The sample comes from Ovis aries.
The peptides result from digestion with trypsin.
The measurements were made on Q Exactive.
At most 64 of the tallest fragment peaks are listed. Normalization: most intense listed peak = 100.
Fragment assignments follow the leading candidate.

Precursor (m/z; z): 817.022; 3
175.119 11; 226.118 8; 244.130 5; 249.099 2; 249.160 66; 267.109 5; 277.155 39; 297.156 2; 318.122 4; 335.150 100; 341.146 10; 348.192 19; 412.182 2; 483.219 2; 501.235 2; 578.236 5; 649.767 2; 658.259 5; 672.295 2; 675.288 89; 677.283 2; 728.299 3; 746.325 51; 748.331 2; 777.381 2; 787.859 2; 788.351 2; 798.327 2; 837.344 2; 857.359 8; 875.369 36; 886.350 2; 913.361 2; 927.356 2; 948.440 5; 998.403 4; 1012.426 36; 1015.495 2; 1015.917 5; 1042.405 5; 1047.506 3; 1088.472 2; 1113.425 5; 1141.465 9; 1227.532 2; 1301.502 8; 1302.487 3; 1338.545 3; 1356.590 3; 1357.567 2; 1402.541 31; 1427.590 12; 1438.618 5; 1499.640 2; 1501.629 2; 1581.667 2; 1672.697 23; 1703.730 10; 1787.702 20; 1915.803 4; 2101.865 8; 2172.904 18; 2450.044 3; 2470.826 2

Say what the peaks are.
175.119 is y1; 226.118 is int APG; 244.130 is int DK; 249.099 is int EH-H2O; 249.160 is a2; 267.109 is int EH; 277.155 is b2; 297.156 is int APGA; 318.122 is y2-NH3; 335.150 is y2; 341.146 is int PGAD; 348.192 is b3; 578.236 is y5; 658.259 is y6-NH3; 675.288 is y6; 746.325 is y7; 777.381 is b7; 857.359 is y8-H2O; 875.369 is y8; 948.440 is b9; 1012.426 is y9; 1015.917 is y18 2+; 1047.506 is b10; 1141.465 is y10; 1301.502 is y11; 1402.541 is y12; 1501.629 is y13; 1703.730 is b15; 1787.702 is y16; 1915.803 is y17; 2101.865 is y19; 2172.904 is y20

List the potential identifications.
1) YLAADKDGNVTC[Carbamidomethyl]EHEAPGADC[Carbamidomethyl]R (confidence 99%)

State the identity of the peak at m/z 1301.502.
The peak at m/z 1301.502 is assigned to y11, which represents the last 11 residues (CEHEAPGADCR), charge 1+.